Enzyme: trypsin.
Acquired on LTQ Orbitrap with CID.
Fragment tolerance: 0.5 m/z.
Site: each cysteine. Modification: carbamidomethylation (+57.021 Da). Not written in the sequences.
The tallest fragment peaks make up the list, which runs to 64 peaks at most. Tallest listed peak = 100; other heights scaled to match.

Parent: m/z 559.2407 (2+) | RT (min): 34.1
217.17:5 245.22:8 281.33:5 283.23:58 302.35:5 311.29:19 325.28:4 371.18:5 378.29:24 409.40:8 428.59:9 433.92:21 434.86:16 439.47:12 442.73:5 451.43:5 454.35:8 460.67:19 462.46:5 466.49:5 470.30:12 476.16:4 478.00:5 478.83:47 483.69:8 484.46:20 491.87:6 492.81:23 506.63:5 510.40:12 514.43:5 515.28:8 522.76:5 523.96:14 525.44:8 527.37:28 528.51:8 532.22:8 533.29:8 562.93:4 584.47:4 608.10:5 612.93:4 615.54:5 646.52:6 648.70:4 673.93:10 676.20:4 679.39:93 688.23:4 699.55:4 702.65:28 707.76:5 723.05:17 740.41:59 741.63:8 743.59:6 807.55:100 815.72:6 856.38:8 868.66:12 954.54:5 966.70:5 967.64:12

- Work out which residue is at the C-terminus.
  The residue is aspartate (D).

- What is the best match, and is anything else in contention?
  {"YFKPGM(ox)PFD": "95%"}

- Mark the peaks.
  y2 281.33, a2 283.23, b2 311.29, y3 378.29, b3 439.47, y8(2+) 478.00, y4 525.44, y6 679.39, b6 740.41, y7 807.55, y8 954.54, b8-17 967.64

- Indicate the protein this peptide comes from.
  Complement C3 (C3, P01024), residues 363 to 371.

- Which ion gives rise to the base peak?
  It is y7 at m/z 807.55: the last 7 residues (KPGMPFD), charge 1+.

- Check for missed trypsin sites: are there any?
  Zero missed sites.